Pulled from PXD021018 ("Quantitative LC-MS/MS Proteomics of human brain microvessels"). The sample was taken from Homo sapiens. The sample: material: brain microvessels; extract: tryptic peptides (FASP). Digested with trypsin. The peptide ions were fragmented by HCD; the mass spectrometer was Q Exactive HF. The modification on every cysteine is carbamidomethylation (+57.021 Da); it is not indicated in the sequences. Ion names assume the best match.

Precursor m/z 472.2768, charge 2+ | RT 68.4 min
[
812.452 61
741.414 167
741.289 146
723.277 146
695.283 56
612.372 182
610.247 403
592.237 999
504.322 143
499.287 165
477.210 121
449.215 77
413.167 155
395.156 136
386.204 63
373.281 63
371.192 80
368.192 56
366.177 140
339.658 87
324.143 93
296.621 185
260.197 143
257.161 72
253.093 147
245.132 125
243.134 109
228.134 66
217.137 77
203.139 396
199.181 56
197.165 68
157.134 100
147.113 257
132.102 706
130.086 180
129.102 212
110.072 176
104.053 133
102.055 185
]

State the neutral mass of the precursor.
The value is 942.539 Da, the product of (m/z − 1.00728) and 2.

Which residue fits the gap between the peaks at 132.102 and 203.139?
The difference is 71.037, which corresponds to alanine (A), residue mass 71.037.

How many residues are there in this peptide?
Peptide length = 8 residues.

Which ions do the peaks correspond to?
E immonium = 102.055, y1+ = 132.102, y2+ = 203.139, b2+ = 257.161, b3-H2O+ = 368.192, internal QEL = 371.192, b3+ = 386.204, b4+ = 499.287, b5+ = 612.372, b6+ = 741.414, b7+ = 812.452

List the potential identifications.
KQELLEAL, probability 99%